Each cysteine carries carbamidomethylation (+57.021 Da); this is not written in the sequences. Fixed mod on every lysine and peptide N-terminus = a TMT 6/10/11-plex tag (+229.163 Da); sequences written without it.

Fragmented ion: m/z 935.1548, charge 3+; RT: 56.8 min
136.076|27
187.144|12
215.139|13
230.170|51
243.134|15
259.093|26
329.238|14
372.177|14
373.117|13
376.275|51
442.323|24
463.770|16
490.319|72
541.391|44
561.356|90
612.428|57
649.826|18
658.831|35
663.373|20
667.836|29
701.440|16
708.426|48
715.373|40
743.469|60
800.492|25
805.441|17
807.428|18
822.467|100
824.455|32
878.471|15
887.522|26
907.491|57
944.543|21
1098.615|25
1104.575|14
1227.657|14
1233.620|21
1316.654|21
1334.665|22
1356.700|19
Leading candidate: VIVAMGSGCETIEEYINFANK (0.99)
Mods: only the fixed ones; Elemental formula: C118[13C]8H201N27[15N]2O38S2; Monoisotopic mass: 2802.4338 Da; Precursor error: +3.1 ppm; Explained intensity: 75%; Bond coverage: 19 of 20; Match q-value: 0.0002; From protein: Pyruvate:ferredoxin oxidoreductase (nifJ, A0ABX6NC80); Taxon: Oceanidesulfovibrio marinus; Observed mass: 2802.443 Da; Order not fixed by the main ion series: Y15-I16
Assigned peaks:
- imm Y, 136.076
- internal TI-CO, 187.144
- internal TI, 215.139
- intact tag, 230.170
- internal IE, 243.134
- internal EE, 259.093
- b1+, 329.238
- internal IEE, 372.177
- y1+, 376.275
- b2+, 442.323
- y2+, 490.319
- b3+, 541.391
- y3+, 561.356
- b4+, 612.428
- y4+, 708.426
- b5+, 743.469
- b6+, 800.492
- y5-NH3+, 805.441
- y5+, 822.467
- b7+, 887.522
- b8+, 944.543
- y7+, 1098.615
- b9+, 1104.575
- y8+, 1227.657
- b10+, 1233.620
- b11-H2O+, 1316.654
- b11+, 1334.665
- y9+, 1356.700

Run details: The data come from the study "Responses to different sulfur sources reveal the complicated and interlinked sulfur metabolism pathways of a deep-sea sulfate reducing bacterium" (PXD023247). The biological material was derived from Oceanidesulfovibrio marinus. Recorded for this sample: run type: fraction series; strain: CS1; material: cells. Cleavage enzyme: trypsin. Instrument: Q Exactive Plus; fragmentation: HCD.